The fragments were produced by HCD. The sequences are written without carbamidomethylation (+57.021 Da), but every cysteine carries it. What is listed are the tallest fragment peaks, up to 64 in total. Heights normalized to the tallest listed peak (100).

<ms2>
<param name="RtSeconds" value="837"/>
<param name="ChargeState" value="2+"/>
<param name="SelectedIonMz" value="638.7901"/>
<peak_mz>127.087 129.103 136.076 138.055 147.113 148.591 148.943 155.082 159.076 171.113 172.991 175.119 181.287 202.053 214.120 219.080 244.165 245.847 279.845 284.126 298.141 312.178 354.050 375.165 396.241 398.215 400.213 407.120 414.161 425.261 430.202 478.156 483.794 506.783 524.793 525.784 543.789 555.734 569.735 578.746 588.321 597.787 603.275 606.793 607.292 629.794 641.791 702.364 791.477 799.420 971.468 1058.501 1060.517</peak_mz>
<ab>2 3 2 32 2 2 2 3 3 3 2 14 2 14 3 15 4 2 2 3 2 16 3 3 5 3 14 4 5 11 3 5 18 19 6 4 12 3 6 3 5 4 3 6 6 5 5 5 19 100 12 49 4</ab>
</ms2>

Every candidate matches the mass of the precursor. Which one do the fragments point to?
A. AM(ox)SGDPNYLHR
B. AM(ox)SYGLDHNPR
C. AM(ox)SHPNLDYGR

A

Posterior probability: 99%
Interpreted peaks: Imm-Y at 136.076, b2-CH4SO+ at 155.082, y1+ at 175.119, b2+ at 219.080, y2+ at 312.178, PNY internal at 375.165, y6++ at 400.213, M(ox)SGD internal at 407.120, b5-CH4SO+ at 414.161, y3+ at 425.261, b5+ at 478.156, y4+ at 588.321, y10++ at 603.275, parent-CH4SO++ at 606.793, parent-CH4SO++ 13C at 607.292, y5+ at 702.364, y6+ at 799.420, y8+ at 971.468, y9+ at 1058.501